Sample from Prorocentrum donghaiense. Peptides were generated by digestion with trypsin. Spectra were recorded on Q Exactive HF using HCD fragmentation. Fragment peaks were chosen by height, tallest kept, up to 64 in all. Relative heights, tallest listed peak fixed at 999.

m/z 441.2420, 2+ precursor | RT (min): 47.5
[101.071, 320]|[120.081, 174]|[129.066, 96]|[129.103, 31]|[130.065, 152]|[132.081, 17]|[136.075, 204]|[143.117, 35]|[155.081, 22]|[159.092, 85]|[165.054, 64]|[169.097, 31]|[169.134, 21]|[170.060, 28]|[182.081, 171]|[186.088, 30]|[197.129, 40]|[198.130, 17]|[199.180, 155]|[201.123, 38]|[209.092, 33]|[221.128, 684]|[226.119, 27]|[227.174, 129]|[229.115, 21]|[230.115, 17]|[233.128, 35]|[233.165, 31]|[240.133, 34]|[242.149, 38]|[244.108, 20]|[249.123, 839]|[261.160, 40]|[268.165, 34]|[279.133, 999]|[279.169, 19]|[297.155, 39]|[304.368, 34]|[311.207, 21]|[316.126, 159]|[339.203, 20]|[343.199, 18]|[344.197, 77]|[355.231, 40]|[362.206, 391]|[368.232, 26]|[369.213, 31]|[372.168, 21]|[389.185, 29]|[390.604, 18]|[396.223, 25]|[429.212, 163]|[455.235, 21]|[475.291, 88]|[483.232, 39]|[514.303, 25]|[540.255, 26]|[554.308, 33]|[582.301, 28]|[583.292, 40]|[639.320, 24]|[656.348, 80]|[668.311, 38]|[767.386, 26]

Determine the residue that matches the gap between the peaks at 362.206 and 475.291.
The gap amounts to 113.085; the matching residue is leucine or isoleucine (L/I) at residue mass 113.084.

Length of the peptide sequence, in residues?
7 amino acid residues.

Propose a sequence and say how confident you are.
  TFLLQPY: 0.90

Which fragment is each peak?
279.13 [y2] | 249.12 [b2] | 221.13 [a2] | 362.21 [b3] | 101.07 [imm Q] | 136.08 [imm Y] | 120.08 [imm F] | 182.08 [y1] | 199.18 [int LL-28] | 227.17 [int LL] | 475.29 [b4] | 344.20 [b3-18] | 261.16 [int FL] | 355.23 [int LLQ] | 242.15 [int LQ] | 233.17 [int FL-28] | 226.12 [int QP] | 339.20 [int LQP]